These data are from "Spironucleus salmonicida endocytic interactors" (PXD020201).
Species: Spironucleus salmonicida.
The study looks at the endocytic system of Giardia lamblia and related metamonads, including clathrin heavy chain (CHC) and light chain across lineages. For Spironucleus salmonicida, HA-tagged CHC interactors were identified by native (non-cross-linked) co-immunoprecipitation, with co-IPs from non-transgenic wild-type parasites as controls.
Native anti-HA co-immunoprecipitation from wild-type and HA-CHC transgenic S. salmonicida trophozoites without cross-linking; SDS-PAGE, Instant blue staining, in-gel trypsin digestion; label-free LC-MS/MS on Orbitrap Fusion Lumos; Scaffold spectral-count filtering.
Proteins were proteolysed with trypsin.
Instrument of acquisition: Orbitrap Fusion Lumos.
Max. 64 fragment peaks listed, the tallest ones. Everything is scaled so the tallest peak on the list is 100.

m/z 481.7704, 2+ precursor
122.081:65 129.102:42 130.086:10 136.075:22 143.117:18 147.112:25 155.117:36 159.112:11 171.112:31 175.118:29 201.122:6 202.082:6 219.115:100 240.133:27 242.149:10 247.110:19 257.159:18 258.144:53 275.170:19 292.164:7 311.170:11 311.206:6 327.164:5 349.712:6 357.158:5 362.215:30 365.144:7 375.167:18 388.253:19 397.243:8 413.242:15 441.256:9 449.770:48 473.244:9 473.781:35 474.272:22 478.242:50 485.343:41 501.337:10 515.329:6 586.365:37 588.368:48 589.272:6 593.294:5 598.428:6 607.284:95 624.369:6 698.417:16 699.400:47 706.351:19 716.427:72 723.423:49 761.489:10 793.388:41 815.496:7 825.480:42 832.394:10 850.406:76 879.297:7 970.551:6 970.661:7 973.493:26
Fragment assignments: 129.102 -> y1-H2O; 130.086 -> y1-NH3; 147.112 -> y1; 219.115 -> a2; 247.110 -> b2; 257.159 -> y2-H2O; 258.144 -> y2-NH3; 275.170 -> y2; 311.170 -> b3-CH4SO; 349.712 -> y6-H2O 2+; 357.158 -> b3-H2O; 375.167 -> b3; 388.253 -> y3; 449.770 -> precursor-CH4SO 2+; 501.337 -> y4; 588.368 -> y5; 624.369 -> b6-CH4SO; 698.417 -> y6-H2O; 699.400 -> y6-NH3; 716.427 -> y6; 815.496 -> y7
Possible peptides:
- M[Oxidation]VQSLIQK: 99%
Modified residues: oxidation on M1
Molecular formula: C41H75N11O13S
Calculated monoisotopic mass: 961.5267 Da
Error: -0.4 ppm
Intensity explained: 39%
Backbone bonds with an ion: 7 of 7
Protein: ABC transporter family protein (SS50377_12811, V6LR69)
Residues: 296-303
Species: Spironucleus salmonicida
Residues the ladder does not order: none